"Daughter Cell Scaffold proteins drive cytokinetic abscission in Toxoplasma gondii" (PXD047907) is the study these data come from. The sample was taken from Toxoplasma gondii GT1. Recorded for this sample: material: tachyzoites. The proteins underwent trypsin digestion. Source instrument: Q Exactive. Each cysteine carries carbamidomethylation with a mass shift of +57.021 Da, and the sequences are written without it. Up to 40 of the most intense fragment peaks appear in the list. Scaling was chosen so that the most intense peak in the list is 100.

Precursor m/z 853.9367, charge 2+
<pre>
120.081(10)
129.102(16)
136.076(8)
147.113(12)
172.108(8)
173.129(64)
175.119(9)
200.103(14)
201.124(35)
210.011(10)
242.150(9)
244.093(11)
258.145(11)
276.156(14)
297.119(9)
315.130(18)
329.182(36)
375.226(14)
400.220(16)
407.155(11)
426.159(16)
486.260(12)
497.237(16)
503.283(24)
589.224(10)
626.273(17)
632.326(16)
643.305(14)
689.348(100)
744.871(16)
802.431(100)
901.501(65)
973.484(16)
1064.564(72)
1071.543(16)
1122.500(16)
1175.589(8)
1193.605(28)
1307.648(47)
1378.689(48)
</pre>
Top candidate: SLQANEYVLGEQVEK
Probability correct: 99%
Modified residues: none
Calculated mass: 1705.8523 Da
Error: +3.8 ppm
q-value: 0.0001
Protein match: phenylalanine--tRNA ligase (TGGT1_234505, A0A125YPN5)
Position in protein: 54-68
Protein's organism: Toxoplasma gondii
Stretches of unproven order: S1-L2
Fragment annotation: 802.431 is y7, 689.348 is y6, 1064.564 is y9, 901.501 is y8, 173.129 is a2, 1378.689 is y12, 1307.648 is y11, 329.182 is b3, 201.124 is b2, 1193.605 is y10, 503.283 is y4, 315.130 is internal ANE, 626.273 is b6-NH3, 744.871 is y13-H2O++, 400.220 is b4, 129.102 is y1-H2O, 497.237 is b5-NH3, 632.326 is y5, 200.103 is internal QA, 643.305 is b6, 276.156 is y2, 375.226 is y3, 147.113 is y1, 486.260 is y4-NH3, 258.145 is y2-H2O, 407.155 is internal NEY, 244.093 is internal NE, 297.119 is internal ANE-H2O, 242.150 is internal LQ, 136.076 is immonium Y, 1175.589 is y10-H2O, 172.108 is internal QA-CO